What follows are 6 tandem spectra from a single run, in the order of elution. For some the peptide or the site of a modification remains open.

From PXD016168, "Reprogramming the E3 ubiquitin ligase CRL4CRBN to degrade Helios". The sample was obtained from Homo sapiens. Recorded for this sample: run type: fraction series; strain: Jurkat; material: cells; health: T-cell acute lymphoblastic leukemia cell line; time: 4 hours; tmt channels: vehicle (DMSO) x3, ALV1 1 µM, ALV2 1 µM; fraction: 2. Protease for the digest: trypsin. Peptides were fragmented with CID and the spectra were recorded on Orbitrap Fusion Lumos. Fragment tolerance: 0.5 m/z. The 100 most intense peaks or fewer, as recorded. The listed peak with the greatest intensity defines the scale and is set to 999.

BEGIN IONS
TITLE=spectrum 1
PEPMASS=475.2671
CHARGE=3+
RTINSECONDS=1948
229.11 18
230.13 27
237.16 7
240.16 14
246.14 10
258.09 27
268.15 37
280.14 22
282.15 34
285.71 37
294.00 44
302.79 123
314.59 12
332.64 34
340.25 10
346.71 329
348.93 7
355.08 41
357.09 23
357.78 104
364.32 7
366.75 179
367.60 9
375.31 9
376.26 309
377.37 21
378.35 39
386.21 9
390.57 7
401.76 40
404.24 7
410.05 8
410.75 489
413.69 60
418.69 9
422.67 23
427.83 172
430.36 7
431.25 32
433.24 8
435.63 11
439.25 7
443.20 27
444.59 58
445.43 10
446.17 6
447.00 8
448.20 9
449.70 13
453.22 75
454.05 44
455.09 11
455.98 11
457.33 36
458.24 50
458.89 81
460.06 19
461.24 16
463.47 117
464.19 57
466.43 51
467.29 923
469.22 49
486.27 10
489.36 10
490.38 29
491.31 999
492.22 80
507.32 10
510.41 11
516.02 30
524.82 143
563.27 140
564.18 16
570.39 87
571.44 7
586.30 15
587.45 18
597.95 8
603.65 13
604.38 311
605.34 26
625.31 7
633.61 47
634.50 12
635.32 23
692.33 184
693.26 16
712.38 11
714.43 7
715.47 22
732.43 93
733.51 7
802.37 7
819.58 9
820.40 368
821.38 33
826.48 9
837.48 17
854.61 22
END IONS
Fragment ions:
m/z 491.31: y2
m/z 467.29: b6++
m/z 410.75: b5++
m/z 820.40: b5
m/z 346.71: b4++
m/z 604.38: y3
m/z 376.26: y1
m/z 692.33: b4
m/z 366.75: y4++
m/z 524.82: b7++
m/z 563.27: b3
m/z 302.79: y3++
m/z 357.78: y4-H2O++
m/z 732.43: y4
m/z 492.22: y2 iso1
m/z 464.19: b2
m/z 821.38: b5 iso1
m/z 431.25: y5++
m/z 605.34: y3 iso1
m/z 377.37: y1 iso1
m/z 693.26: b4 iso1
m/z 564.18: b3 iso1
m/z 733.51: y4 iso1
Putative peptide: [TMT6plex]-SM[Oxidation]VEQLDK[TMT6plex] (prob. 99%)
Modifications: a TMT 6/10/11-plex tag on the N-terminus, oxidation on M2 and a TMT 6/10/11-plex tag on K8
Theoretical neutral mass: 1422.7794 Da
Share of listed intensity explained: 72%
Backbone bonds with an ion: 6 of 7
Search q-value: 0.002

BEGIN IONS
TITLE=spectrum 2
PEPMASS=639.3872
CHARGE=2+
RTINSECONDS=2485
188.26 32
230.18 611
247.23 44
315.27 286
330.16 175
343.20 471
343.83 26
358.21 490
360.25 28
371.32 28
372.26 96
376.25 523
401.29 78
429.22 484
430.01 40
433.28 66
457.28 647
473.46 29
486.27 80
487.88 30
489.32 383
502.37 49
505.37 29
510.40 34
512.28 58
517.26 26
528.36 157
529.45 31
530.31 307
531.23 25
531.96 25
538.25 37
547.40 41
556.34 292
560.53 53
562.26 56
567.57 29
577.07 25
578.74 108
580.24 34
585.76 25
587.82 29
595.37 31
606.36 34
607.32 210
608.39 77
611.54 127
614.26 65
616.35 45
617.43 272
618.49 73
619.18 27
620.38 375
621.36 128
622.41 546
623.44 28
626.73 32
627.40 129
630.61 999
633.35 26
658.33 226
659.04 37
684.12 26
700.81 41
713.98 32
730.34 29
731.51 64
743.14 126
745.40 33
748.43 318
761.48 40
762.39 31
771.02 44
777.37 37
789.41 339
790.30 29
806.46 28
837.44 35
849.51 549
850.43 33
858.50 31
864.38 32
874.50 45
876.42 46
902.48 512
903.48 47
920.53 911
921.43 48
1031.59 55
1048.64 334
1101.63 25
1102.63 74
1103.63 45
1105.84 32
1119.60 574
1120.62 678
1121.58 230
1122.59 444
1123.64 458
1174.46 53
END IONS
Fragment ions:
m/z 630.61: parent-H2O++
m/z 920.53: y6
m/z 849.51: y5
m/z 376.25: y1
m/z 902.48: b6
m/z 358.21: b1
m/z 429.22: b2
m/z 489.32: y2
m/z 620.38: y3
m/z 789.41: b5
m/z 748.43: y4
m/z 530.31: b3
m/z 658.33: b4
m/z 330.16: a1
m/z 621.36: y3 iso1
m/z 401.29: a2
m/z 731.51: y4-NH3
m/z 512.28: b3-H2O
m/z 502.37: a3
m/z 921.43: y6 iso1
m/z 874.50: a6
m/z 850.43: y5 iso1
m/z 790.30: b5 iso1
m/z 531.23: b3 iso1
Putative peptide: [TMT6plex]-QATQMLK[TMT6plex] (prob. 99%)
Modifications: a TMT 6/10/11-plex tag on the N-terminus and a TMT 6/10/11-plex tag on K7
Theoretical neutral mass: 1276.7579 Da
Share of listed intensity explained: 44%
Backbone bonds with an ion: 6 of 6
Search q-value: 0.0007

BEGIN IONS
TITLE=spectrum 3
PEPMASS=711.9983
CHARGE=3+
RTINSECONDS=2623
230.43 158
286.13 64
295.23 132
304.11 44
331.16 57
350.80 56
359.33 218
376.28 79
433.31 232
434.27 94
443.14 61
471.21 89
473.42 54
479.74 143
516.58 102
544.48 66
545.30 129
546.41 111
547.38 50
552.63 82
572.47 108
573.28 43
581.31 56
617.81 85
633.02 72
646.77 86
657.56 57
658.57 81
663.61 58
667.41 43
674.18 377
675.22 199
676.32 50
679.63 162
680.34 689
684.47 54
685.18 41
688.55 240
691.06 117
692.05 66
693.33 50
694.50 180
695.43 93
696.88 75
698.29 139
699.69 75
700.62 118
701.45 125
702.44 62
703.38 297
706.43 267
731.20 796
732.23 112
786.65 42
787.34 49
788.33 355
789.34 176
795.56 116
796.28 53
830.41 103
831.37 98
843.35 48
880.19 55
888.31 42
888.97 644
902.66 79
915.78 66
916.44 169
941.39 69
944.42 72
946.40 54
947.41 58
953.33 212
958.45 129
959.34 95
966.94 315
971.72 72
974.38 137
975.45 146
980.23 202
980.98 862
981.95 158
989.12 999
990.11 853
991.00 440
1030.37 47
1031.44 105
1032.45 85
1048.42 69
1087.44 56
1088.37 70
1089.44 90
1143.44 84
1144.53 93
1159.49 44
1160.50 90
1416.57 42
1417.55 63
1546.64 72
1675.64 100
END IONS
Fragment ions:
m/z 731.20: b4 or y13++
m/z 674.18: b3 or y11++
m/z 788.33: b5
m/z 703.38: a4
m/z 359.33: b1
m/z 980.23: b15++
m/z 789.34: b5 iso1
m/z 975.45: y7
m/z 974.38: b6
m/z 295.23: y4++
m/z 958.45: y7-NH3
m/z 545.30: b2
m/z 795.56: y14++
m/z 1031.44: b7
m/z 830.41: y6-NH3
m/z 959.34: y7-NH3 iso1
m/z 1160.50: y10
m/z 1032.45: b7 iso1
m/z 1143.44: y10-NH3
m/z 552.63: y9++
m/z 1088.37: b8
m/z 915.78: b14++
m/z 286.13: y2-H2O
m/z 443.14: y3-NH3
m/z 331.16: a1
m/z 946.40: a6
m/z 693.33: y12-H2O++
m/z 304.11: y2
m/z 1159.49: b9
m/z 1416.57: b11
m/z 888.31: y15++
Putative peptide: [TMT6plex]-EWEGGWGGAQEEERER (prob. 99%)
Modifications: a TMT 6/10/11-plex tag on the N-terminus
Theoretical neutral mass: 2132.9714 Da
Share of listed intensity explained: 29%
Backbone bonds with an ion: 11 of 15
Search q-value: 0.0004

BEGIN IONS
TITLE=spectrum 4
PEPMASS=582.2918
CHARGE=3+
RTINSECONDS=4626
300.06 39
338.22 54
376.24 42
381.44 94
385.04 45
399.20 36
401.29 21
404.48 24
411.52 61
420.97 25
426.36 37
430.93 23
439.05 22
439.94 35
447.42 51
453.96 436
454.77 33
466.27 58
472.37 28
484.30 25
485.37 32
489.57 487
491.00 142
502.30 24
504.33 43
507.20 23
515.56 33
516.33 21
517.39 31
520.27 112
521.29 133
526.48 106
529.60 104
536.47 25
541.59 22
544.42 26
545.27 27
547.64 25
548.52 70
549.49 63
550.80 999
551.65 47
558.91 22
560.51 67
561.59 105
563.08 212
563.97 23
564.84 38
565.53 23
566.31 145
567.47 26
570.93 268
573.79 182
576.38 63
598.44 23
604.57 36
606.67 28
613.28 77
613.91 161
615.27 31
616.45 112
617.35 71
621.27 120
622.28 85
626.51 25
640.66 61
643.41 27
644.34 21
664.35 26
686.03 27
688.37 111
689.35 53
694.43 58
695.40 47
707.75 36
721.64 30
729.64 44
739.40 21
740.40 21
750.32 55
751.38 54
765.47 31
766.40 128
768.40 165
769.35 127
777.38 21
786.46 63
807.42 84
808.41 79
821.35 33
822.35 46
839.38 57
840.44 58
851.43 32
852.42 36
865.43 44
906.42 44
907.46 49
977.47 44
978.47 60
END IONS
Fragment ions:
m/z 491.00: b6++
m/z 520.27: y8-H2O++
m/z 688.37: b4
m/z 526.48: b7++
m/z 529.60: y8++
m/z 466.27: y3
m/z 338.22: y2
m/z 689.35: b4 iso1
m/z 851.43: b5
m/z 765.47: y6
Putative peptide: [TMT6plex]-EDTIYEADLQYR (prob. 65%)

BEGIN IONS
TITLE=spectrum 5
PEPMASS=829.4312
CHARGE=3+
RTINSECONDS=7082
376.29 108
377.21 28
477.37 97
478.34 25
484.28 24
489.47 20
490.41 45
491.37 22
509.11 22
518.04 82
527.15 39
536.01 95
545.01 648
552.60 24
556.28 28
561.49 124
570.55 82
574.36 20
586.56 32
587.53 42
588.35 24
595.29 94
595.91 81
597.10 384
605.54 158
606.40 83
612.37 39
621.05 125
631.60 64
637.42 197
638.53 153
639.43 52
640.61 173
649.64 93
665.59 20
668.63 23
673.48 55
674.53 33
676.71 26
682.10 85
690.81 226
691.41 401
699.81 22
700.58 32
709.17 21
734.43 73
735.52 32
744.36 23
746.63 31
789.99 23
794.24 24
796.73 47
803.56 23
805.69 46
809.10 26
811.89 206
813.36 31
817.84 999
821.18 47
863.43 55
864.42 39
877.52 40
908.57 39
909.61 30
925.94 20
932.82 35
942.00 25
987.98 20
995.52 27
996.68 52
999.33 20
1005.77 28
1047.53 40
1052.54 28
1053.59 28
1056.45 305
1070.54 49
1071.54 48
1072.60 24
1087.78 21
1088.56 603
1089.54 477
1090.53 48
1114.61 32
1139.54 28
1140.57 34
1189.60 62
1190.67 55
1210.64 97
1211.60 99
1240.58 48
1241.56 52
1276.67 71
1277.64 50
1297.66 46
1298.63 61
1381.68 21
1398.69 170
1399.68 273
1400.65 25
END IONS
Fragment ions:
m/z 545.01: y7++
m/z 1088.56: y7
m/z 1089.54: y7 iso1
m/z 597.10: b10-H2O++
m/z 1056.45: b18++
m/z 690.81: b12-H2O++
m/z 637.42: b3
m/z 640.61: b11-H2O++
m/z 1398.69: b12
m/z 605.54: y3
m/z 561.49: b9-H2O++
m/z 376.29: y1
m/z 1210.64: b10
m/z 477.37: y2
m/z 595.29: y8++
m/z 649.64: b11++
m/z 606.40: y3 iso1
m/z 570.55: b9++
m/z 1276.67: y9
m/z 1189.60: y8
m/z 863.43: y5
m/z 1190.67: y8 iso1
m/z 1277.64: y9 iso1
m/z 1070.54: y7-H2O
m/z 1297.66: b11
m/z 490.41: b2
m/z 864.42: y5 iso1
m/z 908.57: b6
m/z 377.21: y1 iso1
m/z 1139.54: b9
m/z 1052.54: b8
m/z 995.52: b7
m/z 478.34: y2 iso1
m/z 789.99: y13++
Putative peptide: [TMT6plex]-LFFPSSSGSASTPQEEQTK[TMT6plex] (prob. 99%)
Modifications: a TMT 6/10/11-plex tag on the N-terminus and a TMT 6/10/11-plex tag on K19
Theoretical neutral mass: 2485.2742 Da
Share of listed intensity explained: 52%
Backbone bonds with an ion: 13 of 18
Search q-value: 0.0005

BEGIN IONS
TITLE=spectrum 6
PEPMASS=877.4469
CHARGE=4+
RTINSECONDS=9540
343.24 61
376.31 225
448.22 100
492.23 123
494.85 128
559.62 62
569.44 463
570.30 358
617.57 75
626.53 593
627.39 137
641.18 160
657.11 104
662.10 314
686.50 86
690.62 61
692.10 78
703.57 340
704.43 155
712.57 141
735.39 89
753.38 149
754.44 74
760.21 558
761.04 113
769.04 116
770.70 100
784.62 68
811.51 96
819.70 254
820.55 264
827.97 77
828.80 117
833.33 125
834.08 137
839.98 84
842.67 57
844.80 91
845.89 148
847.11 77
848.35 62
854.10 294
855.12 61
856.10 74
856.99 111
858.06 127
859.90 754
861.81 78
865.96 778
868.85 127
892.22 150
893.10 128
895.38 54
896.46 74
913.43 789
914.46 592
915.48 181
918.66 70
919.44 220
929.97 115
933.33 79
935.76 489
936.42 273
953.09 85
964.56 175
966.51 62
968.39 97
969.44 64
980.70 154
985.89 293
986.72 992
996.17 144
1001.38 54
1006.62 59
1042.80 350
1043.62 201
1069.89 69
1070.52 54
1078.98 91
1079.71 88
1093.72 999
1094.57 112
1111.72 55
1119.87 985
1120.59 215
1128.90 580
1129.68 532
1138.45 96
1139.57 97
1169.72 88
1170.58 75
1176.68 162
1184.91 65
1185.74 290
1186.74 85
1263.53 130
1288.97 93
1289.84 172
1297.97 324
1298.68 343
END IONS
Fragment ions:
m/z 913.43: b6
m/z 914.46: b6 iso1
m/z 1128.90: y19++
m/z 935.76: y15++
m/z 569.44: b3
m/z 1042.80: y17++
m/z 1297.97: y22++
m/z 662.10: y5 or b10++
m/z 854.10: b14-H2O++
m/z 985.89: y16++
m/z 1120.59: b8-H2O
m/z 892.22: y14++
m/z 753.38: b5
m/z 494.85: y8++
m/z 833.33: y21+++
m/z 1138.45: b8
m/z 735.39: b5-H2O
m/z 827.97: y13++
m/z 754.44: b5 iso1
m/z 343.24: b1
m/z 895.38: b6-H2O
Putative peptide: [TMT6plex]-LPEPSC[Carbamidomethyl]PQLATLTSQC[Carbamidomethyl]LTYEPTQRPSFR (prob. 99%)
Modifications: a TMT 6/10/11-plex tag on the N-terminus, carbamidomethylation on C6 and carbamidomethylation on C16
Theoretical neutral mass: 3505.7537 Da
Share of listed intensity explained: 27%
Backbone bonds with an ion: 13 of 27
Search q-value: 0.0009